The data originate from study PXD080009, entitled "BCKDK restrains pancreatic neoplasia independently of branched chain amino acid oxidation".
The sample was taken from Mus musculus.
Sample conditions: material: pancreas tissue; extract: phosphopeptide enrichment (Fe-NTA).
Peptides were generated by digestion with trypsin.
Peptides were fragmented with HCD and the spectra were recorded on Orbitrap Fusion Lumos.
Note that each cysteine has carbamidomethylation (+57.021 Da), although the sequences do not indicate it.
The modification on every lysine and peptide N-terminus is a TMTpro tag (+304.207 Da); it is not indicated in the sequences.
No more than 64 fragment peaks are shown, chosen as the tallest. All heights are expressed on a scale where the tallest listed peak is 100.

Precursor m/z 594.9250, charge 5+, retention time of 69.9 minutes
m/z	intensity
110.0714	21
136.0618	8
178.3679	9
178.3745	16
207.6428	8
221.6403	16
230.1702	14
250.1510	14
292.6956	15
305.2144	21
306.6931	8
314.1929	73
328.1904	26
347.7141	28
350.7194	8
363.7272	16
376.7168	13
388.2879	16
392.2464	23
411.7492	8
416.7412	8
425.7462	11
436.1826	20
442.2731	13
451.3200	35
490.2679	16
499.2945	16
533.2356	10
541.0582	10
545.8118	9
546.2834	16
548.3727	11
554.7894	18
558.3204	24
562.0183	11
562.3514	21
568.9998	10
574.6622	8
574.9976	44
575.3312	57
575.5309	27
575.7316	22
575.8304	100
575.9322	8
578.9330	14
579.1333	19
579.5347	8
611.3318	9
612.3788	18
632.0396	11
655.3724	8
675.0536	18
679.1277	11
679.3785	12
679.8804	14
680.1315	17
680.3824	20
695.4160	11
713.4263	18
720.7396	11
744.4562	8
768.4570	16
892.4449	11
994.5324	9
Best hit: HGLTHEELKS(ph)PREPGYK
P(correct): 0.99
Modified residues: phosphorylation on S10
Molecular formula: C111[13C]21H212N29[15N]6O39P
Precursor mass error: -2.0 ppm
Intensity explained: 42%
Bonds covered: 11 of 16
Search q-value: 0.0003
Order not shown by the fragments: K9-S10, P11-E13, P14-Y16
Marked peaks: 451.3200 -> y1, 768.4570 -> y4, 575.8304 -> y7++, 442.2731 -> b1, 221.6403 -> b1++, 499.2945 -> b2, 250.1510 -> b2++, 612.3788 -> b3, 306.6931 -> b3++, 713.4263 -> b4, 425.7462 -> b5++, 490.2679 -> b6++, 554.7894 -> b7++, 611.3318 -> b8++, 695.4160 -> b4-H2O, 416.7412 -> b5-H2O++, 575.3312 -> p-H3PO4^5, 110.0714 -> H immonium, 305.2144 -> cleaved tag, 575.5309 -> p-H3PO4^5 13C, 575.7316 -> p-H3PO4^5 13C2, 575.9322 -> p-H3PO4^5 13C3